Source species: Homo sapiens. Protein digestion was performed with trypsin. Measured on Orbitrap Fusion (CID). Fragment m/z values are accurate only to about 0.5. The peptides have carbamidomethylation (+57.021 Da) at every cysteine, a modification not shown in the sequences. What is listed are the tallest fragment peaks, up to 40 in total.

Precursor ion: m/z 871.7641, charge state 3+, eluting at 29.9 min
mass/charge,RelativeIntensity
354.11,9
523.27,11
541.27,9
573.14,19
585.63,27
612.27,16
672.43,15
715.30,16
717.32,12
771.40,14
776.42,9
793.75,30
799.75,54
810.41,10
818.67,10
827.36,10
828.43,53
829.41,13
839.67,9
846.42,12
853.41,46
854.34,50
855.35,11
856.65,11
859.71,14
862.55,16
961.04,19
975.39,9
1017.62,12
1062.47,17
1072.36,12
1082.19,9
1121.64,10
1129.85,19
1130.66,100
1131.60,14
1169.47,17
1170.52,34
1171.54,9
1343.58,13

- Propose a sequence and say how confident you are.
  TDHPEIGEGK[Label:13C(6)15N(2)]PTPALSEEASSSSIR[Label:13C(6)15N(4)], probability 0.99

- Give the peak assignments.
  y22²⁺ at 1130.66 | y23³⁺ at 799.75 | y19²⁺ at 961.04 | y10 at 1062.47 | b11 at 1169.47 | y13²⁺ at 672.43 | y15²⁺ at 771.40 | y13 at 1343.58 | y20²⁺ at 1017.62 | y8 at 846.42 | y7 at 717.32 | b10 at 1072.36 | y22-H2O²⁺ at 1121.64 | y5-H2O at 541.27 | y21²⁺ at 1082.19 | b15²⁺ at 776.42 | y16²⁺ at 839.67 | b3 at 354.11 | y9 at 975.39